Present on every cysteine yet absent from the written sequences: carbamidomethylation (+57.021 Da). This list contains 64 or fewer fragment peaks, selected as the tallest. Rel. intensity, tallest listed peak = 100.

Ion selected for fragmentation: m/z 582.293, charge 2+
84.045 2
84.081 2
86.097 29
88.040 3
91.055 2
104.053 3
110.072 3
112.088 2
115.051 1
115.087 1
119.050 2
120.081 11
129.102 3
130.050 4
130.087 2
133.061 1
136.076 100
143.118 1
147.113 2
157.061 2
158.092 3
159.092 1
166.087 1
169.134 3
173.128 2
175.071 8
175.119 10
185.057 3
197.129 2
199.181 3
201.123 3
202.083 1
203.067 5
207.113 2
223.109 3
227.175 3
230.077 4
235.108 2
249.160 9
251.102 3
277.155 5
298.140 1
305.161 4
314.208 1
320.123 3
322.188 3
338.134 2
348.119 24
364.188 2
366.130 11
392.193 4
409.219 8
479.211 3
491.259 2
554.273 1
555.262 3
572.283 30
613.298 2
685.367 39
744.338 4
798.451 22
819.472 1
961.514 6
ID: DSYLLYSFR
Reliability: confident
Elemental formula: C55H78N12O16
Theoretical neutral mass: 1162.5659 Da
Bond coverage: 7 of 8
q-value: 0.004
Precursor neutral mass: 1162.571 Da
Residues whose order the peaks leave open: D1-S2
Interpreted peaks: imm. Y 136.076, y5 685.367, y4 572.283, imm. L/I 86.097, b3-H2O 348.119, y6 798.451, b3 366.130, imm. F 120.081, y1 175.119, internal-YL-CO 249.160, a2 175.071, y3 409.219, y7 961.514, internal-YL 277.155, b2 203.067, y2-NH3 305.161, y3-NH3 392.193, y4-NH3 555.262, y1-NH3 158.092, b4 479.211, internal-SY 251.102, y2 322.188, b2-H2O 185.057, internal-LL-CO 199.181, a1 88.040, internal-SY-CO 223.109, internal-LL 227.175, internal-SF-CO 207.113, internal-SYL 364.188, a3 338.134, internal-SF 235.108, imm. R-NH3 112.088, y4-H2O 554.273

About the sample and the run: The protein sample was treated with trypsin for digestion. What were the spectra measured on? Q Exactive.